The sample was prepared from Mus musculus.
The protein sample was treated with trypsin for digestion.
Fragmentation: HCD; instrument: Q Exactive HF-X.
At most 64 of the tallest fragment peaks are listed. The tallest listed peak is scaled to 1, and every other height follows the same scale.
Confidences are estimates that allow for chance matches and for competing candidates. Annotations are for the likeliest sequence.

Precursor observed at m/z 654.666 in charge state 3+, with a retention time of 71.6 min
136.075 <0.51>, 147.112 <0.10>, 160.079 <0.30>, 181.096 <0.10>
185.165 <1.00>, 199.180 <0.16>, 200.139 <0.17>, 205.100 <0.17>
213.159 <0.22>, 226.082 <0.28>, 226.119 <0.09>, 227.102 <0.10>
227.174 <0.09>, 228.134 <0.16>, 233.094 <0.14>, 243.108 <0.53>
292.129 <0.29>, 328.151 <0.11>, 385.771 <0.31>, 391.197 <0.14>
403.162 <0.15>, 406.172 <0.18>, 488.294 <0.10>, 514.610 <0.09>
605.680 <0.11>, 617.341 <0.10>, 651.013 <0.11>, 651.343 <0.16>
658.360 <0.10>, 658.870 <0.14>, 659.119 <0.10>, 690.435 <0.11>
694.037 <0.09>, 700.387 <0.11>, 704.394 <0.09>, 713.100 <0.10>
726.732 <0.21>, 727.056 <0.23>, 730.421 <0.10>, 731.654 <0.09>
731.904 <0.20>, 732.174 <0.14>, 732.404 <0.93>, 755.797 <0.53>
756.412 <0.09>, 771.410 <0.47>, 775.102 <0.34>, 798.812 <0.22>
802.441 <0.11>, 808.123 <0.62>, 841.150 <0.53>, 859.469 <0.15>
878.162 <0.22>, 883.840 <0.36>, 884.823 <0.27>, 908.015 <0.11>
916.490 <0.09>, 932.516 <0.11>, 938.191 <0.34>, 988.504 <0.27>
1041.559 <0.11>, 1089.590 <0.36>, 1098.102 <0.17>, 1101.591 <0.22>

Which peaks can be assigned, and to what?
488.294: y4, 617.341: y5, 730.421: y6, 859.469: y7, 988.504: y8, 1101.591: y9, 658.360: y11(2+), 771.410: y13(2+), 233.094: b2, 403.162: b4-H2O, 205.100: a2, 292.129: a3

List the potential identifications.
MTSTPETLLEEIEAKNR
Confidence in the match: 99%

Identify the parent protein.
UPF3 regulator of nonsense transcripts homolog B (yeast) (Upf3b, Q3ULL6), residues 174 to 190.

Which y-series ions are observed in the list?
y4, y5, y6, y7, y8, y9, y11 and y13.